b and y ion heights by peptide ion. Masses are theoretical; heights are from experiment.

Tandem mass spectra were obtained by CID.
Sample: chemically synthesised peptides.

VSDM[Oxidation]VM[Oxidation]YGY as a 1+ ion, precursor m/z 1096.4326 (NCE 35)
402.166 / 0.020 "y3"
449.170 / 0.090 "b4"
548.238 / 0.140 "b5"
549.201 / 0.230 "y4"
648.270 / 0.090 "y5"
695.274 / 0.500 "b6"
795.305 / 0.080 "y6"
858.337 / 1.000 "b7"
910.332 / 0.100 "y7"
915.359 / 0.580 "b8"
997.364 / 0.030 "y8"

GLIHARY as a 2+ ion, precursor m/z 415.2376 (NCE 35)
171.113 / 0.090 "b2"
182.081 / 0.040 "y1"
211.132 / 0.020 "b4++"
246.650 / 0.020 "b5++"
273.643 / 0.720 "y4++"
284.197 / 0.060 "b3"
324.701 / 0.250 "b6++"
330.185 / 1.000 "y5++"
338.182 / 0.070 "y2"
386.727 / 0.070 "y6++"
409.219 / 0.480 "y3"
421.256 / 0.050 "b4"
492.293 / 0.040 "b5"
546.278 / 0.960 "y4"
648.394 / 0.020 "b6"
659.362 / 0.230 "y5"

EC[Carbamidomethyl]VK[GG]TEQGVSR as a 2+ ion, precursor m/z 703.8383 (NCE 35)
262.151 / 0.490 "y2"
290.081 / 0.050 "b2"
361.219 / 0.070 "y3"
389.149 / 0.040 "b3"
418.241 / 0.580 "y4"
509.767 / 0.150 "y8++"
523.732 / 0.010 "b8++"
546.299 / 0.350 "y5"
559.302 / 0.230 "y9++"
573.266 / 0.100 "b9++"
616.782 / 0.060 "b10++"
631.287 / 0.280 "b4"
639.317 / 0.320 "y10++"
675.342 / 0.520 "y6"
732.334 / 0.100 "b5"
776.390 / 1.000 "y7"
861.377 / 0.040 "b6"
989.436 / 0.050 "b7"
1018.528 / 0.310 "y8"
1046.457 / 0.030 "b8"
1117.596 / 0.090 "y9"
1145.526 / 0.210 "b9"
1232.558 / 0.050 "b10"

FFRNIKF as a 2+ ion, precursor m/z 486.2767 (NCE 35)
166.086 / 0.040 "y1"
261.158 / 0.040 "y4++"
294.181 / 0.080 "y2"
295.144 / 0.120 "b2"
339.208 / 0.020 "y5++"
339.690 / 0.080 "b5++"
403.737 / 0.790 "b6++"
407.265 / 0.020 "y3"
412.742 / 0.270 "y6++"
451.245 / 0.050 "b3"
521.308 / 0.020 "y4"
565.288 / 0.060 "b4"
677.409 / 0.070 "y5"
678.372 / 1.000 "b5"
806.467 / 0.140 "b6"
824.478 / 0.020 "y6"

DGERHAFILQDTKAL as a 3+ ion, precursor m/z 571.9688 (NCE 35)
173.056 / 0.016 "b2"
203.139 / 0.049 "y2"
229.603 / 0.033 "b4++"
298.133 / 0.082 "b5++"
331.234 / 0.033 "y3"
333.651 / 0.164 "b6++"
338.187 / 0.033 "y6++"
394.729 / 0.115 "y7++"
407.186 / 0.426 "b7++"
432.282 / 0.246 "y4"
451.271 / 0.033 "y8++"
458.199 / 0.049 "b4"
463.728 / 0.672 "b8++"
520.270 / 0.885 "b9++"
524.805 / 0.049 "y9++"
547.309 / 0.328 "y5"
560.324 / 0.197 "y10++"
584.299 / 0.295 "b10++"
595.258 / 0.098 "b5"
628.854 / 0.016 "y11++"
641.812 / 0.328 "b11++"
666.295 / 0.115 "b6"
675.367 / 0.377 "y6"
692.336 / 0.115 "b12++"
706.904 / 0.066 "y12++"
756.384 / 1.000 "b13++"
771.425 / 0.049 "y13++"
788.451 / 0.344 "y7"
791.902 / 0.295 "b14++"
799.936 / 0.049 "y14++"
813.364 / 0.213 "b7"
901.535 / 0.115 "y8"
926.448 / 0.213 "b8"
1039.532 / 0.049 "b9"
1048.604 / 0.033 "y9"

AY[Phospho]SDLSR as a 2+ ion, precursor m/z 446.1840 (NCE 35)
175.119 / 0.060 "y1"
245.635 / 0.010 "y4++"
262.151 / 0.220 "y2"
289.151 / 0.010 "y5++"
315.074 / 0.530 "b2"
375.235 / 0.210 "y3"
402.106 / 0.120 "b3"
410.665 / 0.040 "y6++"
490.262 / 0.170 "y4"
517.133 / 0.140 "b4"
577.294 / 1.000 "y5"
630.217 / 0.060 "b5"
717.249 / 0.030 "b6"
820.324 / 0.130 "y6"

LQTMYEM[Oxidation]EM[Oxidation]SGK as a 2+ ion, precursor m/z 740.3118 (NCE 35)
242.150 / 0.134 "b2"
291.166 / 0.060 "y3"
343.198 / 0.134 "b3"
438.202 / 0.060 "y4"
474.238 / 0.045 "b4"
503.696 / 0.030 "y8++"
567.244 / 0.090 "y5"
569.217 / 0.015 "y9++"
619.741 / 0.164 "y10++"
637.301 / 0.060 "b5"
683.770 / 0.090 "y11++"
714.280 / 0.134 "y6"
766.344 / 0.030 "b6"
843.322 / 0.269 "y7"
913.379 / 0.030 "b7"
1006.386 / 0.537 "y8"
1042.422 / 0.030 "b8"
1137.426 / 0.284 "y9"
1189.457 / 0.090 "b9"
1238.474 / 1.000 "y10"
1276.489 / 0.045 "b10"
1333.511 / 0.030 "b11"

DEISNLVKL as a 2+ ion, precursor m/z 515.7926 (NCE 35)
245.077 / 0.390 "b2"
260.197 / 0.700 "y2"
358.161 / 0.210 "b3"
359.265 / 0.170 "y3"
393.758 / 0.050 "y7++"
445.193 / 0.060 "b4"
450.245 / 0.470 "b8++"
458.279 / 0.050 "y8++"
472.349 / 0.130 "y4"
586.392 / 0.080 "y5"
672.320 / 0.160 "b6"
673.424 / 0.550 "y6"
771.388 / 1.000 "b7"
786.508 / 0.510 "y7"
899.483 / 0.400 "b8"

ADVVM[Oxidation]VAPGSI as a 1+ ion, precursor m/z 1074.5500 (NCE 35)
373.208 / 0.040 "y4"
444.245 / 0.050 "y5"
532.244 / 0.100 "b5"
543.314 / 0.010 "y6"
631.312 / 0.220 "b6"
690.349 / 0.030 "y7"
702.349 / 1.000 "b7"
789.417 / 0.010 "y8"
799.402 / 0.020 "b8"
856.423 / 0.060 "b9"
943.455 / 0.200 "b10"

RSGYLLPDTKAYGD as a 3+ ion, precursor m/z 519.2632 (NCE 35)
345.700 / 0.170 "b6++"
425.167 / 0.050 "y4"
433.698 / 1.000 "y8++"
464.225 / 0.020 "b4"
490.240 / 0.020 "y9++"
502.264 / 0.020 "b9++"
577.309 / 0.230 "b5"
601.830 / 0.010 "b11++"
683.362 / 0.060 "b12++"
690.393 / 0.380 "b6"
711.872 / 0.030 "b13++"
769.336 / 0.010 "y7"
866.389 / 0.220 "y8"

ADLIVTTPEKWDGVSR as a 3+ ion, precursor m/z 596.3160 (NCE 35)
262.151 / 0.010 "y2"
300.155 / 0.100 "b3"
413.239 / 0.110 "b4"
418.241 / 0.080 "y4"
512.308 / 0.090 "b5"
533.268 / 0.050 "y5"
534.800 / 0.170 "b10++"
537.272 / 0.070 "y9++"
587.796 / 0.170 "y10++"
613.356 / 0.040 "b6"
627.840 / 0.030 "b11++"
638.320 / 0.310 "y11++"
685.354 / 0.180 "b12++"
687.854 / 1.000 "y12++"
714.403 / 0.050 "b7"
719.347 / 0.010 "y6"
744.396 / 0.330 "y13++"
763.398 / 0.010 "b14++"
800.938 / 0.150 "y14++"
940.499 / 0.010 "b9"